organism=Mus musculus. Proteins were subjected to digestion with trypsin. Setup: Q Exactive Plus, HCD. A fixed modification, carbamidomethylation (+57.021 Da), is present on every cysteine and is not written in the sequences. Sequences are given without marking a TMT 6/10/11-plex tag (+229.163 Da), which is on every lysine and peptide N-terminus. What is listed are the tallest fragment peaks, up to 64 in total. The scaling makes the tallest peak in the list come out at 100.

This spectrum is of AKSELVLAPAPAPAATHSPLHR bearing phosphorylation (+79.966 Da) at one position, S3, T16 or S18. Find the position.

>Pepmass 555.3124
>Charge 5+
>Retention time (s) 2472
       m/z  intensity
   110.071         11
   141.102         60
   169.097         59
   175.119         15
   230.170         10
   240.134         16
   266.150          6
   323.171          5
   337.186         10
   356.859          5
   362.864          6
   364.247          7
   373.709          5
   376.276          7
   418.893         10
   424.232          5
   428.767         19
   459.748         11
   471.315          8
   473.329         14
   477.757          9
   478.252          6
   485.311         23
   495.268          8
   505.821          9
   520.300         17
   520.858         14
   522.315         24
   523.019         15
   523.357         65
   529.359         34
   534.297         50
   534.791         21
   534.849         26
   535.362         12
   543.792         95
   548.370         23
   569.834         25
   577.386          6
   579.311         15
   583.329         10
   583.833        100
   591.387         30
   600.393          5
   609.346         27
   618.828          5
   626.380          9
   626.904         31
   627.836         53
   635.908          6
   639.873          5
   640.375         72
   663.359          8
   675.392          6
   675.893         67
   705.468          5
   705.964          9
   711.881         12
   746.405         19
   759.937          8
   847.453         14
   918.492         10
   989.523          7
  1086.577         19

Take y10^2 at 543.792, b6^2 at 583.833 and b7^2 at 640.375: this evidence fits S3 and not T16. Judged by y10^2 at 543.792, b6^2 at 583.833 and b7^2 at 640.375, the fit is to S3 and not to S18. The modification lies on S3, hence AKS[Phospho]ELVLAPAPAPAATHSPLHR.

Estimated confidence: very strong
What each peak is: y1 175.119 | y4 522.315 | y5 609.346 | y6 746.405 | y6^2 373.709 | y7 847.453 | y7^2 424.232 | y8 918.492 | y8^2 459.748 | y9 989.523 | y9^2 495.268 | y10 1086.577 | y10^2 543.792 | y10^3 362.864 | y11^2 579.311 | y12^2 627.836 | y12^3 418.893 | y13^2 663.359 | y14^2 711.881 | b4^2 477.757 | b5^2 534.297 | b6^2 583.833 | b7^2 640.375 | b8^2 675.893 | b10^2 759.937 | y10-H2O^2 534.791 | y12-H2O^2 618.828 | b3-H3PO4^2 364.247 | b4-H3PO4^2 428.767 | b5-H3PO4^2 485.311 | b6-H3PO4^2 534.849 | b7-H3PO4^2 591.387 | b8-H3PO4^2 626.904 | AP-CO internal 141.102 | AP internal 169.097 | APA internal 240.134 | PAP internal 266.150 | APAP internal 337.186 | imm(H) 110.071 | tag ion 230.170